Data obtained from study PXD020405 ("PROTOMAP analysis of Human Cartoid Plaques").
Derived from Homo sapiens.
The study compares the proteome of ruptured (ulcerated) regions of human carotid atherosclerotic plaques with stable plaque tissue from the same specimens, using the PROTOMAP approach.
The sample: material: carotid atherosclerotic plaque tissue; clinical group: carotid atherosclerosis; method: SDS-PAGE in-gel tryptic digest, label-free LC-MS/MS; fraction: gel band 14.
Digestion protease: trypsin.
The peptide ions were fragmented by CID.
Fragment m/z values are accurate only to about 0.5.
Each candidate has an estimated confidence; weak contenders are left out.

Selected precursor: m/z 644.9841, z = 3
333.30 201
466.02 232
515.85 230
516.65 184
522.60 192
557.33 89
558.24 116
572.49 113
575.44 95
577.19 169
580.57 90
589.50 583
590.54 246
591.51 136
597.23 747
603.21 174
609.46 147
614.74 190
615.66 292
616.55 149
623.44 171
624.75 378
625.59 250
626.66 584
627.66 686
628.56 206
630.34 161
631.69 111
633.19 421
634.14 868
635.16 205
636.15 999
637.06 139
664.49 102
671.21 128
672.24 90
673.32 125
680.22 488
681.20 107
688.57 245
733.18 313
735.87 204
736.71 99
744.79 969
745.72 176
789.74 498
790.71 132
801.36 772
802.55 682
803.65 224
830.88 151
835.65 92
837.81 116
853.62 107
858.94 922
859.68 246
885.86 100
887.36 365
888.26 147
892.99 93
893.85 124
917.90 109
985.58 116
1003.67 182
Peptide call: C(+57.02)GDLEEE(+57.02)LKNVTNNLK
Assignment confidence: tentative
Alternatives: C(+57.02)GDLEE(+57.02)ELKNVTNNLK - speculative
Same sequence; the site is what is uncertain.
Protein match: Tropomyosin alpha-4 chain (TPM4, P67936) | Location: 154-169 | Taxon: Homo sapiens | Observed mass: 1931.930 Da
Assigned peaks, assuming the first:
333.30 201 b3
466.02 232 y8^2+
515.85 230 n/a
516.65 184 n/a
522.60 192 y9^2+
557.33 89 b5-18 or b9-18^2+
558.24 116 n/a
572.49 113 n/a
575.44 95 b5
577.19 169 n/a
580.57 90 n/a
589.50 583 y5
590.54 246 y5 iso1
591.51 136 n/a
597.23 747 n/a
603.21 174 n/a
609.46 147 n/a
614.74 190 n/a
615.66 292 y10^2+
616.55 149 n/a
623.44 171 b10^2+
624.75 378 n/a
625.59 250 n/a
626.66 584 n/a
627.66 686 n/a
628.56 206 n/a
630.34 161 n/a
631.69 111 n/a
633.19 421 n/a
634.14 868 n/a
635.16 205 n/a
636.15 999 n/a
637.06 139 n/a
664.49 102 n/a
671.21 128 n/a
672.24 90 n/a
673.32 125 n/a
680.22 488 y11^2+
681.20 107 n/a
688.57 245 y6
733.18 313 n/a
735.87 204 n/a
736.71 99 n/a
744.79 969 y12^2+
745.72 176 n/a
789.74 498 n/a
790.71 132 n/a
801.36 772 y13^2+
802.55 682 n/a
803.65 224 n/a
830.88 151 n/a
835.65 92 n/a
837.81 116 b14^2+
853.62 107 n/a
858.94 922 y14^2+
859.68 246 n/a
885.86 100 n/a
887.36 365 y15^2+
888.26 147 n/a
892.99 93 n/a
893.85 124 n/a
917.90 109 n/a
985.58 116 n/a
1003.67 182 b8